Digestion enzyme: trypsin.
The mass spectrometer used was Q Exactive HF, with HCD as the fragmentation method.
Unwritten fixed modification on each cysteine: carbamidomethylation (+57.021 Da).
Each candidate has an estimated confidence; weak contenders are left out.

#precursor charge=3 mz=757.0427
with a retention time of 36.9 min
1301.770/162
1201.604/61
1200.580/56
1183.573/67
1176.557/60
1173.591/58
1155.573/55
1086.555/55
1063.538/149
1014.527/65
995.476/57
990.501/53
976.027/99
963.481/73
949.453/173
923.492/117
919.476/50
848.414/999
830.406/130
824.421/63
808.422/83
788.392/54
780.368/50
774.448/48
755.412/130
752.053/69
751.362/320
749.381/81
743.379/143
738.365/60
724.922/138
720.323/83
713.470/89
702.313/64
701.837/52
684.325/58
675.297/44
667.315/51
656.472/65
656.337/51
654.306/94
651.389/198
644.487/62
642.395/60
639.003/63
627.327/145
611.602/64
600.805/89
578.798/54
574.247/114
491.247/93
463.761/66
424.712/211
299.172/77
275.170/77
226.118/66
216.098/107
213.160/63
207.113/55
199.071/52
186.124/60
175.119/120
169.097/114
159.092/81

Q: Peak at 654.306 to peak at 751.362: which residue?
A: The spacing of 97.056 matches proline (P), whose residue mass is 97.053.

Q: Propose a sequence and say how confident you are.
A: VKNQGDLPAYSFTPPYTDGAK [99%]

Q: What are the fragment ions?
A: 169.10: PA internal; 275.17: y3; 424.71: y8 2+; 491.25: y5; 574.25: PPYTD internal; 654.31: y6; 738.37: b7-NH3; 751.36: y7; 755.41: b7; 808.42: b15 2+; 830.41: y8-H2O; 848.41: y8; 923.49: b9; 949.45: y9; 1086.56: b10; 1155.57: b11-H2O; 1173.59: b11; 1183.57: y11

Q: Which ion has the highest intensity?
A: m/z 848.414 is assigned as y8, that is, the last 8 residues (PPYTDGAK), charge 1+.